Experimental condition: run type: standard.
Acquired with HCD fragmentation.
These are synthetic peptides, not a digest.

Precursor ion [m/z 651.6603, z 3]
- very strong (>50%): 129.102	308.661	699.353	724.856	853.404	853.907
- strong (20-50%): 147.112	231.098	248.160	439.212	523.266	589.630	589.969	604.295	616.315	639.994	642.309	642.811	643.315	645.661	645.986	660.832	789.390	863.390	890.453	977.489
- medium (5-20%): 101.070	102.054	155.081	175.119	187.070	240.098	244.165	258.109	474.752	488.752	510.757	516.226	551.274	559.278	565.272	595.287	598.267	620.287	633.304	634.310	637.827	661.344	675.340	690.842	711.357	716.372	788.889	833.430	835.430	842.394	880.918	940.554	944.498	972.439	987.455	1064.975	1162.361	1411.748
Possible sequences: {"RRSTDSSSVSGSLQQETK": "99%"}
Error: +1.6 ppm | Intensity explained: 47% | Neutral mass: 1951.959 Da
Peak labels:
101.070 → imm Q
102.054 → imm E
129.102 → y1-H2O+
147.112 → y1+
248.160 → y2+
308.661 → b5++
439.212 → b8++
488.752 → b9++
595.287 → b12-H2O++
604.295 → b12++
616.315 → b5+
645.661 → precursor-H2O+++
645.986 → precursor-NH3+++
660.832 → b13++
724.856 → b14++
788.889 → b15++
789.390 → b15++ isotope
833.430 → y7+
853.404 → b16++
853.907 → b16++ isotope
890.453 → y8+
977.489 → y9+